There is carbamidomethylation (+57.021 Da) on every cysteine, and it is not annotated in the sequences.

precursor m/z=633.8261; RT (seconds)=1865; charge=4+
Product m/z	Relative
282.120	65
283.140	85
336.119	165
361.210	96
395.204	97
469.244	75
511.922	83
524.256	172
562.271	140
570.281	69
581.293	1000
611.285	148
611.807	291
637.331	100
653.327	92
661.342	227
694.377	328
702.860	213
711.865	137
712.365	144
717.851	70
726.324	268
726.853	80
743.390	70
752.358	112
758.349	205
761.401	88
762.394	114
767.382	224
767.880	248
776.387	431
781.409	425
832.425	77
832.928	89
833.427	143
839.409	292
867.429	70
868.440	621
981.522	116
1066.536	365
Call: SHGIELDNKEVVTELSSLGYDVK 99%
Chemical formula: C110H178N28O40; Calculated monoisotopic mass: 2531.2755 Da; Mass error: -0.1 ppm; Explained intensity: 69%; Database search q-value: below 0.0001; Protein match: Translation initiation factor IF-2 (infB, Q1DAM6); Protein positions: 15-37; Organism: Myxococcus xanthus; Precursor neutral mass: 2531.275 Da
What each peak is: 361.210: y3; 581.293: y5; 694.377: y6; 781.409: y7; 868.440: y8; 981.522: y9; 282.120: b3; 395.204: b4; 637.331: b6; 752.358: b7; 562.271: b10^2+; 611.807: b11^2+; 661.342: b12^2+; 711.865: b13^2+; 776.387: b14^2+; 832.928: b15^2+; 702.860: b13-H2O^2+; 767.382: b14-H2O^2+; 767.880: b14-NH3^2+; 336.119: int(GYD); 712.365: b13^2+ 13C; 833.427: b15^2+ 13C

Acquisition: The sample comes from Myxococcus xanthus DK 1622. Sample conditions: strain: DK1622 background; material: cells. Proteolytic enzyme: trypsin. Fragmentation by HCD; spectra measured on Orbitrap Exploris 480.